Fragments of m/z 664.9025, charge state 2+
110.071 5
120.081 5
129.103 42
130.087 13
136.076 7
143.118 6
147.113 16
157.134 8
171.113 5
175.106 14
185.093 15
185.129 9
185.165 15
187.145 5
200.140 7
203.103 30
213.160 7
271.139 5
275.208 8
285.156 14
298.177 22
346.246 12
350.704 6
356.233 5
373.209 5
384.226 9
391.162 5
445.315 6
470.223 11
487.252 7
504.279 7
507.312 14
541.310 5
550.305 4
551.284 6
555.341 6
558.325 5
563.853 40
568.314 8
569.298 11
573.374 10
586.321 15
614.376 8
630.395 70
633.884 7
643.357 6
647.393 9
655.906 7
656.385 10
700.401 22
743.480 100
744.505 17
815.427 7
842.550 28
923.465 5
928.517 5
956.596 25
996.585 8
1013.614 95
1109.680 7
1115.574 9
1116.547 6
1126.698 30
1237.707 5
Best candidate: TTIGNVIGGAVAKK - 0.99
Modifications: none
Calculated mass: 1327.7823 Da
Cleavages seen: 12 of 13
From protein: Chorismate synthase (aroC, Q6LXL7)
Residues: 128-141
Organism: Methanococcus maripaludis
Precursor neutral mass: 1327.790 Da
Assignments: 129.103 -> y(1)-H2O, 130.087 -> y(1)-NH3, 143.118 -> internal IG-CO, 147.113 -> y(1), 171.113 -> internal IG, 175.106 -> a(2), 185.093 -> b(2)-H2O, 185.165 -> internal VI-CO, 200.140 -> internal AK, 203.103 -> b(2), 213.160 -> internal VI, 271.139 -> internal GNV, 275.208 -> y(2), 285.156 -> internal IGN, 298.177 -> b(3)-H2O, 346.246 -> y(3), 373.209 -> b(4), 384.226 -> internal IGNV, 445.315 -> y(4), 470.223 -> b(5)-NH3, 487.252 -> b(5), 507.312 -> y(11)++, 555.341 -> y(12)-NH3++, 558.325 -> a(6), 563.853 -> y(12)++, 568.314 -> b(6)-H2O, 569.298 -> b(6)-NH3, 573.374 -> y(6), 586.321 -> b(6), 614.376 -> y(13)++, 630.395 -> y(7), 656.385 -> precursor-NH3++, 743.480 -> y(8), 842.550 -> y(9), 956.596 -> y(10), 996.585 -> y(11)-NH3, 1013.614 -> y(11), 1109.680 -> y(12)-NH3, 1126.698 -> y(12)
Probable co-eluting peptide: IASDLKKPIVLDPVGAGATK [z=3] - 185.129 -> b(2), 504.279 -> y(6), 700.401 -> y(8), 815.427 -> y(9), 928.517 -> y(10)

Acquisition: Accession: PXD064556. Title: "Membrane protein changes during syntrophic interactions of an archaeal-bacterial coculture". Species in the dataset: Nitratidesulfovibrio vulgaris str. Hildenborough and Methanococcus maripaludis S2. Conditions of this sample: treatment: monoculture; material: whole cells; medium: CCMA medium, anaerobic, 37 °C; time: stationary phase. The digesting enzyme was trypsin. These are HCD spectra acquired on Orbitrap Exploris 480.